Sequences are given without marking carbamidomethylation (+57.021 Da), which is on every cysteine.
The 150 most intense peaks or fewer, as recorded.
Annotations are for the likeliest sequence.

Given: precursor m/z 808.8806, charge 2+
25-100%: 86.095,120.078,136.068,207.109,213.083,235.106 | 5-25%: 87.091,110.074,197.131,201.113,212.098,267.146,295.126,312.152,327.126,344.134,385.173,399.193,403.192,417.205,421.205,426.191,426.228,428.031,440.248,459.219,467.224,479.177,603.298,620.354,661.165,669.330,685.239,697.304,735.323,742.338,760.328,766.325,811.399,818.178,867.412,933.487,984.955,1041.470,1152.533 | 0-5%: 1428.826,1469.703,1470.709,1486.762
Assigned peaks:
295.126 y2
235.106 b2
421.205 b4
1469.703 b13
735.323 y6-H2O
403.192 b4-H2O
603.298 b6-H2O
207.109 a2
212.098 internal NP
213.083 internal PD
312.152 internal PDV
327.126 internal NPD
426.191 internal NPDV
459.219 internal PDVF
86.095 imm(L/I)
120.078 imm(F)
1470.709 b13 iso1
Proposed sequence: SFVSLSENPDVFFE (confidence 90%)
Modified residues: none
Elemental formula: C75H105N15O25
Calculated mass: 1615.7406 Da
Explained intensity: 55%
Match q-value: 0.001
Observed mass: 1615.747 Da

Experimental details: Digestion protease: trypsin.